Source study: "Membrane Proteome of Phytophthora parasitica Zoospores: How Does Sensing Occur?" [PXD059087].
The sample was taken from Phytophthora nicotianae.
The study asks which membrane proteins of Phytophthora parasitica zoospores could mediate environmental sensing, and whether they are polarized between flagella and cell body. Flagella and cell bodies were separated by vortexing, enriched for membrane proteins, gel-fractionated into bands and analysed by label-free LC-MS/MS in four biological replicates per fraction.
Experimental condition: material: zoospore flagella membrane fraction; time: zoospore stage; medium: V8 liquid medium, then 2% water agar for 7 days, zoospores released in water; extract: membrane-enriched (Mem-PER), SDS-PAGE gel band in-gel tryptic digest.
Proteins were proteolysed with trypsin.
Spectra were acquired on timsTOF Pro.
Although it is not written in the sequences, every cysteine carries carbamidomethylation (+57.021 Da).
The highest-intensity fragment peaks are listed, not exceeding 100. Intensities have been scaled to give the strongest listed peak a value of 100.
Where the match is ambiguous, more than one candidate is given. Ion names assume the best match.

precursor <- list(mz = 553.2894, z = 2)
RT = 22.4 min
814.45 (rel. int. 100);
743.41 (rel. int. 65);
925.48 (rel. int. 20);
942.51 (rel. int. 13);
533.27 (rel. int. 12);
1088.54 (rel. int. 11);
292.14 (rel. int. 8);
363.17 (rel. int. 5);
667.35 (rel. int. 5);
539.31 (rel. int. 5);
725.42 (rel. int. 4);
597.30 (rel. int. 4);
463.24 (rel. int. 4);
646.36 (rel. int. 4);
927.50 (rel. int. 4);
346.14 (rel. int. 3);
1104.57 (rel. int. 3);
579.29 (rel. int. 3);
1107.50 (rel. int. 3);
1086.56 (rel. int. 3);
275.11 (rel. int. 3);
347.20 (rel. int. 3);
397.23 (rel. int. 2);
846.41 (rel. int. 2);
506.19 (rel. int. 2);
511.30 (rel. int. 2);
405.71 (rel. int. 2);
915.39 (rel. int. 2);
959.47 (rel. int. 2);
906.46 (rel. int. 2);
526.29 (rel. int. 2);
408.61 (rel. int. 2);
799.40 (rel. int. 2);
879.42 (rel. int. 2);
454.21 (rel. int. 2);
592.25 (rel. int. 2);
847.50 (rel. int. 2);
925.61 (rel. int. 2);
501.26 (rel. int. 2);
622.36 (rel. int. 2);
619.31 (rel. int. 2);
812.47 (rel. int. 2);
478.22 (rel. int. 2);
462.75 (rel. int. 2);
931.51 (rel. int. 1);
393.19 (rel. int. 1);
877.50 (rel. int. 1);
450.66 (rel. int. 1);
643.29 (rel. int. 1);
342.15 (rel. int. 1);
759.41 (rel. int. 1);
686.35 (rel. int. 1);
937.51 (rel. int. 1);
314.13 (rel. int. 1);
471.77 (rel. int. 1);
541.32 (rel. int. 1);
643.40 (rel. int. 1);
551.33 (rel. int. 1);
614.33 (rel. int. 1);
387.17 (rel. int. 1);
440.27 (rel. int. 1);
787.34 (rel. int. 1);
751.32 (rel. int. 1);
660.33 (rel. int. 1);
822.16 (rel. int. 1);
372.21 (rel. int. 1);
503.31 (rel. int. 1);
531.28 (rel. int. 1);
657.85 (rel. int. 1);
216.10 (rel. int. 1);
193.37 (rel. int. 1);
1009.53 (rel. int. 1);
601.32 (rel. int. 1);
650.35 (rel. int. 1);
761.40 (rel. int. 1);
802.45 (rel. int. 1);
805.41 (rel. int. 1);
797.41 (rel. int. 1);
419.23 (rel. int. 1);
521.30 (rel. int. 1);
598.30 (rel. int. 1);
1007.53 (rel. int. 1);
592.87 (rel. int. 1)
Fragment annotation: 347.20 y(3)+ | 533.27 y(4)+ | 646.36 y(5)+ | 743.41 y(6)+ | 372.21 y(6)++ | 814.45 y(7)+ | 942.51 y(8)+ | 363.17 b(3)+ | 959.47 b(8)+ | 797.41 y(7)-NH3+ | 925.48 y(8)-NH3+ | 463.24 y(8)-NH3++ | 275.11 b(2)-NH3+ | 346.14 b(3)-NH3+ | 397.23 int. PLW | 597.30 int. PLWAQ(deam)
Sequences that fit:
  YQAPLWAQ(deam)K [firm, 98%]
Modified residues: deamidation on Q8; Share of listed intensity explained: 65%; Backbone bonds with an ion: 7 of 8; Neutral mass: 1104.564 Da; Stretches of unproven order: A7-Q8